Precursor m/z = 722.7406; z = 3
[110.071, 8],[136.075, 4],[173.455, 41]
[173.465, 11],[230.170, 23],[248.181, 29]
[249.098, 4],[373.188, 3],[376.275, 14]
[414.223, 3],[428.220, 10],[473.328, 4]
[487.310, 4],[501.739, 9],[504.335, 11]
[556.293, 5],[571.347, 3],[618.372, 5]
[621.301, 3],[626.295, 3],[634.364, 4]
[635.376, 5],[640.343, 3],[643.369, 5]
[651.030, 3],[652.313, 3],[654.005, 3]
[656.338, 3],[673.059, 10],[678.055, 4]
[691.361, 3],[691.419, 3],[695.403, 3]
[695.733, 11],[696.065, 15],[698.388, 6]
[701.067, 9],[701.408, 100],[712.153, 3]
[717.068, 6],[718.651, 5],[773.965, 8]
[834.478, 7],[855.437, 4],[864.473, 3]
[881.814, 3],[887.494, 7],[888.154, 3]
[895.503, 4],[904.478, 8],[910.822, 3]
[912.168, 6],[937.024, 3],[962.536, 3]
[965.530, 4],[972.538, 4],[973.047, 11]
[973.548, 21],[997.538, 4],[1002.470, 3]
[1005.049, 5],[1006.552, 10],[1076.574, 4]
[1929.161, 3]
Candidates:
1. [TMT6plex]-M[Oxidation]QDK[TMT6plex]LNQLSEEK[TMT6plex], probability 90%
Chemical formula: C84[13C]12H163N20[15N]3O30S
Precursor mass error: +1.3 ppm
Cleavages seen: 7 of 11
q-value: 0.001
From protein: Coiled-coil domain-containing protein 40 (CCDC40, Q4G0X9)
Organism: Homo sapiens
Precursor neutral mass: 2165.200 Da
Residues the ladder does not order: Q2-D3, K4-L5, L8-S9
Annotated peaks: y1 (376.275), y3 (634.364), y5 (834.478), y6 (962.536), y7 (1076.574), y9 2+ (773.965), y11 2+ (895.503), y2-H2O (487.310), b3-CH4SO (556.293), p-CH4SO 3+ (701.408), p-NH3 3+ (717.068), intact tag (230.170)

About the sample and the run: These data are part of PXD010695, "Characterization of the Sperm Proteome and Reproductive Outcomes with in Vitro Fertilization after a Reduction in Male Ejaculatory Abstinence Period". Taxon: Homo sapiens. The proteins had been digested by trypsin. The measurements used Orbitrap Fusion as the mass spectrometer and HCD for fragmentation.